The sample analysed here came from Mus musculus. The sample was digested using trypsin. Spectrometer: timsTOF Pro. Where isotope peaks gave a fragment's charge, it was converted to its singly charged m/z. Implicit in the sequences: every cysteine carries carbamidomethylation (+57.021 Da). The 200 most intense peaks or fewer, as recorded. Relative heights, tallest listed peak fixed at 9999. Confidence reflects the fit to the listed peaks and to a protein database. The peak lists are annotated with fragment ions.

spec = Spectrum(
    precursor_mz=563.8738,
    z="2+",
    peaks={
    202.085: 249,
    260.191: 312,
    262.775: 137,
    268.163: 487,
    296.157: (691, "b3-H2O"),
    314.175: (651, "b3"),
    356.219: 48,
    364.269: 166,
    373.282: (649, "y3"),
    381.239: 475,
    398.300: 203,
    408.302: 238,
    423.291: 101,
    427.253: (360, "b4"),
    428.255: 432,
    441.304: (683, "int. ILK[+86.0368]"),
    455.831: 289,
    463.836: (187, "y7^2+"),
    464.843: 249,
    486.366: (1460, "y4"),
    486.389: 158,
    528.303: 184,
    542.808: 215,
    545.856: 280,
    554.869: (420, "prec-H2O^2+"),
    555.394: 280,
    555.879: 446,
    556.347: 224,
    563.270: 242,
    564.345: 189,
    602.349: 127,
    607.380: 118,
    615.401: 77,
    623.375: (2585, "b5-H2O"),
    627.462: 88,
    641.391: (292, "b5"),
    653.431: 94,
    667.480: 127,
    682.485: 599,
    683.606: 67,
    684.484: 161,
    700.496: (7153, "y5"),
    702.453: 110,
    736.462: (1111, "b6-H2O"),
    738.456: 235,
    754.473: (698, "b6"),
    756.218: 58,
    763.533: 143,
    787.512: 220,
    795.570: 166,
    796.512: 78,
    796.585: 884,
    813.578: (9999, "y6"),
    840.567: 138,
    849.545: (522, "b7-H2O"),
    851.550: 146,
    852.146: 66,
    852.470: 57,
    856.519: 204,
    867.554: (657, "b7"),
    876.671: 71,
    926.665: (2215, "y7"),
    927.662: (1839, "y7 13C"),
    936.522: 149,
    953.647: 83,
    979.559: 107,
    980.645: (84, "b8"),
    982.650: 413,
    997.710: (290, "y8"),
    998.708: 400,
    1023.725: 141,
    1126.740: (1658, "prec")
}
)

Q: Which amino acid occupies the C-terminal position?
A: K (lysine).

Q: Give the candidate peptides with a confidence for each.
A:
1. EAILK[+86.0368]LILK (90%)